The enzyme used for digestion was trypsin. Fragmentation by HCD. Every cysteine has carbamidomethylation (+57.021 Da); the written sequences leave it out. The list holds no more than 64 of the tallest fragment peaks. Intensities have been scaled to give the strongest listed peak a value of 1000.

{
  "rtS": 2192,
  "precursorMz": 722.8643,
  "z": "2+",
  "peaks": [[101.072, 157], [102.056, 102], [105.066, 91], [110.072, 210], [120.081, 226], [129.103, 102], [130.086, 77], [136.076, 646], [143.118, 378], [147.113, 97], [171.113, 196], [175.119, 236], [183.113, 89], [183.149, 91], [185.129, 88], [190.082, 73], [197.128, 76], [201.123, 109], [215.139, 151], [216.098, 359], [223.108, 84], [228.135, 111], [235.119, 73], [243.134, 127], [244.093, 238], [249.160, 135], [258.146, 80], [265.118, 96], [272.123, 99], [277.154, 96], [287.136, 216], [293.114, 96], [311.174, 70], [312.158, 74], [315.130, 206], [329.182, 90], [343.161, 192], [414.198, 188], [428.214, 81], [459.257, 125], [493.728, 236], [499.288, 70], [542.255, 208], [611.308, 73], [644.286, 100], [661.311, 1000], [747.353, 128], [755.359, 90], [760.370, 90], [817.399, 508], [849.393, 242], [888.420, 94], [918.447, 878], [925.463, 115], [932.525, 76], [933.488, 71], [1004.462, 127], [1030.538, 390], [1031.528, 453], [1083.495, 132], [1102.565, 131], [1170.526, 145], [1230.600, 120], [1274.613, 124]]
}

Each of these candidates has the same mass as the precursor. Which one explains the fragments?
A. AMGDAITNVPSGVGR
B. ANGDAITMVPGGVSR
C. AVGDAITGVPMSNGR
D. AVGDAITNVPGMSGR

C = AVGDAITGVPMSNGR. Matched b and y ion counts: 1 for A, 2 for B, 12 for C and 10 for D.

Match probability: 99%
Fragment annotation:
  143.118 a(2)
  171.113 b(2)
  175.119 y(1)
  228.135 b(3)
  244.093 GDA internal
  258.146 TGV internal
  272.123 VGD internal
  343.161 b(4)
  414.198 b(5)
  644.286 y(6)-NH3
  661.311 y(6)
  760.370 y(7)
  817.399 y(8)
  918.447 y(9)
  1031.528 y(10)
  1102.565 y(11)
  1274.613 y(13)